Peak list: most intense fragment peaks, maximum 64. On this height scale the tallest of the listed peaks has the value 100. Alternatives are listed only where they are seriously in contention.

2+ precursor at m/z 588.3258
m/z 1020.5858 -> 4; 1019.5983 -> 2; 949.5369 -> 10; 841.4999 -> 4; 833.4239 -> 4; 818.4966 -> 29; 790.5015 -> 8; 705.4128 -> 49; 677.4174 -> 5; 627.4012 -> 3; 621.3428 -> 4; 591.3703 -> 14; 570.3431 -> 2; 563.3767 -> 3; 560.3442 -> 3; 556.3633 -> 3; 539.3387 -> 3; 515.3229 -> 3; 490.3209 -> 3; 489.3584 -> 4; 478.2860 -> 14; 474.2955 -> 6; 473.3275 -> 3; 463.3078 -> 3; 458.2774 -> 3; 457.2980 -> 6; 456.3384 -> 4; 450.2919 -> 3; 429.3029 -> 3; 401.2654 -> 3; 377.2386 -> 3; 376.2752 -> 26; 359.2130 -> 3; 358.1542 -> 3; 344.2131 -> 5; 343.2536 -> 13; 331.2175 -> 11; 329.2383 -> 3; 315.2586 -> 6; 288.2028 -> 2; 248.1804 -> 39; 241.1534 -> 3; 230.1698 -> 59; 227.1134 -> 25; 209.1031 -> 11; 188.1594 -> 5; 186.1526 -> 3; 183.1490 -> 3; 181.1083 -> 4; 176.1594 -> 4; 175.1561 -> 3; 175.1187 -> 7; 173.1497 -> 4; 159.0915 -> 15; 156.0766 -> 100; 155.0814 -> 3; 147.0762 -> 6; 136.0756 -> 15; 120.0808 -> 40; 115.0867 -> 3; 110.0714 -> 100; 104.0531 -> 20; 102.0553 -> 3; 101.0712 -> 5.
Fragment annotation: {"104.05": "immonium M", "110.07": "immonium H", "120.08": "immonium F", "156.08": "y(1)", "209.10": "y(2)-H2O", "227.11": "y(2)", "230.17": "cleaved tag", "331.22": "b(1)", "358.15": "y(3)", "450.29": "a(2)", "478.29": "b(2)", "563.38": "a(3)", "591.37": "b(3)", "677.42": "a(4)", "705.41": "b(4)", "790.50": "a(5)", "818.50": "b(5)", "949.54": "b(6)"}
Peptide call: (tmt)-TFLNLMAH (99%)
Chemical formula: C51[13C]4H87N12[15N]O13S; Mass error: -0.1 ppm; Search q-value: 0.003; Organism: Oreochromis niloticus; Peptide ends: one end was not made by the enzyme

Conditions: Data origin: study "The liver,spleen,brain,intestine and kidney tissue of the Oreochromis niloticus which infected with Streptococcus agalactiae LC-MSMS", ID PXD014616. The sample under study is from Oreochromis niloticus niloticus. Tissue lysis in urea/SDS, reduction, alkylation, trypsin digestion, TMT labelling, pooling, high-pH reversed-phase fractionation, then nanoLC C18 with Q Exactive MS/MS (m/z 350-1300). Recorded for this sample: fraction: 10. The enzyme used for digestion was trypsin. Fragmentation by HCD; spectra measured on Q Exactive.